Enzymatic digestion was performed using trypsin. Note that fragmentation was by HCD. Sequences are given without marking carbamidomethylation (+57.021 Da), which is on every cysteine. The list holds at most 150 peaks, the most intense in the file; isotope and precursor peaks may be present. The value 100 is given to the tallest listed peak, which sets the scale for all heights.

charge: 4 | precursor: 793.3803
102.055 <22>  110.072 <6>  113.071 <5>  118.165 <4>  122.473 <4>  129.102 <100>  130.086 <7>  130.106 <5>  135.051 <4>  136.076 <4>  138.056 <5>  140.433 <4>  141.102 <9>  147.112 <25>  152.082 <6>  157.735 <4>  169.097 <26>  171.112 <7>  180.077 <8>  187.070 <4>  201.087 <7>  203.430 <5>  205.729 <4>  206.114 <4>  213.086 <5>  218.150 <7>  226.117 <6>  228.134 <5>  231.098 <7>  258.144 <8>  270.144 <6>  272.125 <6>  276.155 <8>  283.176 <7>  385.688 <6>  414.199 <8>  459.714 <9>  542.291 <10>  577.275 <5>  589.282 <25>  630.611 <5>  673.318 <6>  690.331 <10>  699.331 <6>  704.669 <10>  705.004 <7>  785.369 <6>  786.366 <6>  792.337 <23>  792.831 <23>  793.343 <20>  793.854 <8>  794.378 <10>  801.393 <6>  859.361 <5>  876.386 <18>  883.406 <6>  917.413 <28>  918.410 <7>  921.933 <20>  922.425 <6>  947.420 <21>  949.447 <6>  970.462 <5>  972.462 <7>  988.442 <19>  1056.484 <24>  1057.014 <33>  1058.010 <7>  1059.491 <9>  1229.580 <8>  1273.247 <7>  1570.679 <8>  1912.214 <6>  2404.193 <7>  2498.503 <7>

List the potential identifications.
{"(+42.01)-KGEGTTTAEAAPATGSKPDEPGKAGETPSEEK": "98%"}

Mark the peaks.
102.06 immonium E, 129.10 y1-H2O+, 130.09 y1-NH3+, 130.11 y1-H2O+ isotope, 147.11 y1+, 171.11 b1+, 228.13 b2+, 258.14 y2-H2O+, 270.14 int. PAT, 272.13 int. AEA, 276.16 y2+, 283.18 int. PGK, 385.69 b8-H2O++, 414.20 b4+, 542.29 int. PATGSK, 589.28 y5+, 690.33 y6+, 699.33 b22+++, 704.67 y21+++, 705.00 y21+++ isotope, 859.36 y8-NH3+, 876.39 y8+, 917.41 b9+, 918.41 b9+ isotope, 921.93 y18++, 947.42 y9+, 970.46 b10-H2O+, 972.46 y19++, 988.44 b10+, 1056.48 y21++, 1059.49 b11+, 1229.58 y12+

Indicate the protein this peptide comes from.
Neuromodulin (GAP43, P17677), residues 81 to 112.

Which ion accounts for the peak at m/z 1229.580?
What appears at m/z 1229.580 is y12+, namely the last 12 residues (PGKAGETPSEEK), charge 1+.

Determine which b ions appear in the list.
b1, b2, b4, b9, b10, b11 and b22.

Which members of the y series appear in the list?
y1, y2, y5, y6, y8, y9, y12, y18, y19 and y21.